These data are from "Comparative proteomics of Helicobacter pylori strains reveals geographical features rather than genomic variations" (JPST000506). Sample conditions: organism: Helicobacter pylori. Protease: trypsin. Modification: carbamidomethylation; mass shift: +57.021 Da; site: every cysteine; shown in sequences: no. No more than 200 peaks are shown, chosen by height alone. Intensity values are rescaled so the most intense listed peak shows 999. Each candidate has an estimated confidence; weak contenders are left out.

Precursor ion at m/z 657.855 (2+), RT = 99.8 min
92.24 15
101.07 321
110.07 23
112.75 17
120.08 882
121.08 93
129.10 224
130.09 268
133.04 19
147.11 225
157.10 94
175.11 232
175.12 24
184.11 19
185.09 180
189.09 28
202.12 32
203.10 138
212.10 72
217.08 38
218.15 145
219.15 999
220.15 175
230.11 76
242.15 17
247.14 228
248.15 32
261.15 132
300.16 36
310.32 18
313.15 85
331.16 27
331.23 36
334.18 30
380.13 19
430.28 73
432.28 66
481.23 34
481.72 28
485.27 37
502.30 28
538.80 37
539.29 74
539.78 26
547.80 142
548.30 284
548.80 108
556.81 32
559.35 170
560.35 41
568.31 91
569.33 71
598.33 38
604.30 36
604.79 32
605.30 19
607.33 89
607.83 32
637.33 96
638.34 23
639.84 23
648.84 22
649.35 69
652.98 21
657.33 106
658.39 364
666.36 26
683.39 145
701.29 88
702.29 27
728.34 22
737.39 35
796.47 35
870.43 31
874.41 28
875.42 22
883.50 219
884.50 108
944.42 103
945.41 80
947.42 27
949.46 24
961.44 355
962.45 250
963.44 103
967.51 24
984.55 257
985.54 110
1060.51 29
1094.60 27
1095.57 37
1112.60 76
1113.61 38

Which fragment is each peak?
147.11 y1 +K; 218.15 y2 +A; 331.23 y3 +L; 432.28 y4 +T; 569.33 y5 +H; 683.39 y6 +N; 796.47 y7 +I; 883.50 y8 +S; 984.55 y9 +T; 1112.60 y10 +Q; 556.81 y10++; 607.33 y11++ +T; 203.10 b2 +TT; 331.16 b3 +Q; 129.10 y1-H2O; 130.09 y1-NH3; 666.36 y6-NH3; 967.51 y9-NH3; 1094.60 y10-H2O; 1095.57 y10-NH3; 547.80 y10-H2O++; 548.30 y10-NH3++; 598.33 y11-H2O++; 185.09 b2-H2O; 313.15 b3-H2O; 175.11 a2; 648.84 p-H2O++; 649.35 p-NH3++; 101.07 immonium Q; 110.07 immonium H; 548.80 y10-NH3++ isotope; 607.83 y11++ isotope

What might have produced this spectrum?
TTQTSINHTLAK
Probability correct: 0.99

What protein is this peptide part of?
Flagellar hook-length control protein FliK (F7218_06495, A0A7K1P1B0, Helicobacter pylori), residues 222 to 233 (shared; other genes: 1).